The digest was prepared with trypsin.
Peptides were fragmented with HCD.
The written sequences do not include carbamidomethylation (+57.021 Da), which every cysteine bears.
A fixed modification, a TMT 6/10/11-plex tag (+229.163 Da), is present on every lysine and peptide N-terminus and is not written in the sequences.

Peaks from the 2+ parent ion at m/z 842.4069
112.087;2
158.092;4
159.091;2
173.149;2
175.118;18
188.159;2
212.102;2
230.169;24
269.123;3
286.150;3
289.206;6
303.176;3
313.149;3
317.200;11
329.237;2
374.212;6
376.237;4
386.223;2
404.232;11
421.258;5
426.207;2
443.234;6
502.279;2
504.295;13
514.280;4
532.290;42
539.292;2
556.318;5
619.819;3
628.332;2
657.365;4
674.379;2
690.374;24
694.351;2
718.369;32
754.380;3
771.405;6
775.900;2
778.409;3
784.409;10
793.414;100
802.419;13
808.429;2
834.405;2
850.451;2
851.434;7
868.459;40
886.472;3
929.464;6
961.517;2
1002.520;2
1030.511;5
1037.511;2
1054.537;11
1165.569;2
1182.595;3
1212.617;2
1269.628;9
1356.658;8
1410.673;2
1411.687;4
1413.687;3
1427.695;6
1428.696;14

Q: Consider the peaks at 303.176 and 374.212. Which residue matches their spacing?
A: The gap is 71.036, which matches alanine (A), residue mass 71.037.

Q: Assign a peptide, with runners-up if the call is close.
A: SSQWPNTLS(+79.97)AQR (prob. 99%)

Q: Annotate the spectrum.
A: y1 175.118 | y2 303.176 | y3 374.212 | b1 317.200 | b2 404.232 | b3 532.290 | b4 718.369 | b6 929.464 | b7 1030.511 | y1-NH3 158.092 | y2-NH3 286.150 | y4-H3PO4 443.234 | y5-H3PO4 556.318 | y6-H3PO4 657.365 | y7-H3PO4 771.405 | y8-H3PO4 868.459 | y9-H3PO4 1054.537 | y10-H3PO4 1182.595 | y11-H3PO4 1269.628 | b2-H2O 386.223 | b3-H2O 514.280 | b9-H3PO4 1212.617 | a1 289.206 | a2 376.237 | a3 504.295 | a4 690.374 | a7 1002.520 | prec-H3PO4^2 793.414 | internal PN 212.102 | internal PNT 313.149 | immonium R-NH3 112.087 | immonium W 159.091 | intact tag 230.169